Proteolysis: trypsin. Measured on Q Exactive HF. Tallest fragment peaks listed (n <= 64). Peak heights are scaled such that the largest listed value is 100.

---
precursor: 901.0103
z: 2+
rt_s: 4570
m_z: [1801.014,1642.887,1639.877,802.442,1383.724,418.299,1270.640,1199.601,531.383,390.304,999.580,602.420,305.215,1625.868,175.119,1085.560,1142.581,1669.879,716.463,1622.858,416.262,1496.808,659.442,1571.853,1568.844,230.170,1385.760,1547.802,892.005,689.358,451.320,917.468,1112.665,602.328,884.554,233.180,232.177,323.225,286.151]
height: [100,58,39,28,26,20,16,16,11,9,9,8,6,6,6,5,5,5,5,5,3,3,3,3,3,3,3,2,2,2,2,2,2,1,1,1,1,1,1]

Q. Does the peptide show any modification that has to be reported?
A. Reportable modification: yes; a TMTpro tag on the N-terminus.

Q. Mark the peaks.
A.
  175.119 y1 +R
  416.262 y3 +LQ
  602.328 y5 +GE
  689.358 y6 +S
  802.442 y7 +L
  917.468 y8 +D
  1085.560 y10 +PA
  1142.581 y11 +G
  1199.601 y12 +G
  1270.640 y13 +A
  1383.724 y14 +L
  418.299 b1 +[TMTpro]-I
  531.383 b2 +L
  602.420 b3 +A
  659.442 b4 +G
  716.463 b5 +G
  884.554 b7 +PA
  999.580 b8 +D
  1112.665 b9 +L
  1385.760 b12 +SGE
  286.151 y2-NH3
  390.304 a1
  892.005 precursor-H2O++
  1801.014 precursor
  305.215 intact tag

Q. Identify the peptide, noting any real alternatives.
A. [TMTpro]-ILAGGPADLSGELQR, almost certain

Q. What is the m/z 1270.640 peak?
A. m/z 1270.640, ion y13, the last 13 residues (AGGPADLSGELQR), charge 1+.

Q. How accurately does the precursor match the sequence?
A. Since the calculated m/z is 901.0106, the error works out to -0.3 ppm.

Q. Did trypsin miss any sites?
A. No missed cleavages.

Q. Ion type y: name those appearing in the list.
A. y1, y3, y5, y6, y7, y8, y10, y11, y12, y13 and y14.